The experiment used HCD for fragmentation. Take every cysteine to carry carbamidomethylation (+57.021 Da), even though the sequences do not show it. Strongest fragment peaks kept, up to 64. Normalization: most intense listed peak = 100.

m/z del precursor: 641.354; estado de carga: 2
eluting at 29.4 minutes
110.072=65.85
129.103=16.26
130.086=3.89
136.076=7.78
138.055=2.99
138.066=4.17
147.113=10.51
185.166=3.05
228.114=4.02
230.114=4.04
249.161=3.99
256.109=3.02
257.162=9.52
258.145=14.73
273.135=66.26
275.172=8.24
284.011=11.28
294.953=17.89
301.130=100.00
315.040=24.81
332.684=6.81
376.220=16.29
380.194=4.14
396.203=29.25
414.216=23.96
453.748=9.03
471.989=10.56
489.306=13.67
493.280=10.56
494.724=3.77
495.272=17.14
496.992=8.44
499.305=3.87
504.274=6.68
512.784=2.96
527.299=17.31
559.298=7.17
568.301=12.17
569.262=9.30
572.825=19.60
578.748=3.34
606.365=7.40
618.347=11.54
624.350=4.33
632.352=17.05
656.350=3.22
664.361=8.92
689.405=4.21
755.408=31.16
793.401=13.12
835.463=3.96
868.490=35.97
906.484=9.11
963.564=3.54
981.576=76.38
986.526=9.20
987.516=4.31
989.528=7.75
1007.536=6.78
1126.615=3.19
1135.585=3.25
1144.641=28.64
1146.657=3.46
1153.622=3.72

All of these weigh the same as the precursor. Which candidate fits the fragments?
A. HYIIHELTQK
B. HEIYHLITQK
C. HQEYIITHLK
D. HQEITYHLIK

A: HYIIHELTQK.

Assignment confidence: confident
Peaks accounted for: y1 +K at 147.113; y2 +Q at 275.172; y3 +T at 376.220; y4 +L at 489.306; y5 +E at 618.347; y6 +H at 755.408; y7 +I at 868.490; y8 +I at 981.576; y9 +Y at 1144.641; y9++ at 572.825; b2 +HY at 301.130; b3 +I at 414.216; b4 +I at 527.299; b5 +H at 664.361; b5++ at 332.684; b6 +E at 793.401; b7 +L at 906.484; b7++ at 453.748; b8 +T at 1007.536; b8++ at 504.274; b9 +Q at 1135.585; b9++ at 568.301; y1-H2O at 129.103; y1-NH3 at 130.086; y2-H2O at 257.162; y2-NH3 at 258.145; y8-H2O at 963.564; b3-H2O at 396.203; b8-H2O at 989.528; b9-H2O++ at 559.298; a2 at 273.135; a4 at 499.305; parent-H2O++ at 632.352; int. TQ at 230.114; int. IHE at 380.194; int. IIHE at 493.280; imm H at 110.072; imm Y at 136.076